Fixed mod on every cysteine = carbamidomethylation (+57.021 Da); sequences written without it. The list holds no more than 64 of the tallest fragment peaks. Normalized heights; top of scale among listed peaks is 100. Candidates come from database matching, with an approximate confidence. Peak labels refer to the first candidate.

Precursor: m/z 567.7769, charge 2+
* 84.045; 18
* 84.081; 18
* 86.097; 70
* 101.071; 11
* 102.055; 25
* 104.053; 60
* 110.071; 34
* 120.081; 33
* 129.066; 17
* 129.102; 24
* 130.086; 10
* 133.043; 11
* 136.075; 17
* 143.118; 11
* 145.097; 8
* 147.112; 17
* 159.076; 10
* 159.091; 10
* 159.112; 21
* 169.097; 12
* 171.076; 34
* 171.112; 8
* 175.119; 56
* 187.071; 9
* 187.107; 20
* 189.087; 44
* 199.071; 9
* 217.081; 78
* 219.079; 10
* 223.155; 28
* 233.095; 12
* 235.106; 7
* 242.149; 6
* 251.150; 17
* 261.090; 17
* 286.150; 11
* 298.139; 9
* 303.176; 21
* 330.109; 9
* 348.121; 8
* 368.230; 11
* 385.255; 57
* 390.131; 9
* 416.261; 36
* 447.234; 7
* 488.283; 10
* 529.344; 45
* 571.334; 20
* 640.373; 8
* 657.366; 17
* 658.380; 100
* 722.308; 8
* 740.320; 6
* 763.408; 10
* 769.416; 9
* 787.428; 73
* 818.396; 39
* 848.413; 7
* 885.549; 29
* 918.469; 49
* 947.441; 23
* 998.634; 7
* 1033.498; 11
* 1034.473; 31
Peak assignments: y1+ (175.119), y2+ (303.176), y3+ (416.261), y4+ (529.344), y5+ (658.380), y6+ (787.428), y7+ (918.469), y8+ (1033.498), b2+ (217.081), b3+ (348.121), y2-NH3+ (286.150), y5-H2O+ (640.373), y6-H2O+ (769.416), b2-H2O+ (199.071), b3-H2O+ (330.109), a2+ (189.087), int ME-CO (233.095), int IQ (242.149), int ME (261.090), int MEE (390.131), E-H2O immonium (84.045), L/I immonium (86.097), Q immonium (101.071), E immonium (102.055), M immonium (104.053)
Top hit: TDMEEIIQR
Confidence in the match: very strong, 99%
Not ruled out: none in contention
PTMs: none
Chemical formula: C46H79N13O18S
Theoretical neutral mass: 1133.5387 Da
Mass error: +0.5 ppm
Bond coverage: 8 of 8
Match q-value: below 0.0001
Source protein: Polyadenylate-binding protein-interacting protein 1 (Paip1, Q8VE62)
Species: Mus musculus
Observed mass: 1133.539 Da
Residues the ladder does not order: none

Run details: Organism of origin: Mus musculus. Sample details: material: whole brain; genotype: wild type (Grb2 fl/fl control). Proteolysis was carried out with trypsin. Mass spectrometer: Q Exactive Plus. Fragmentation method: HCD.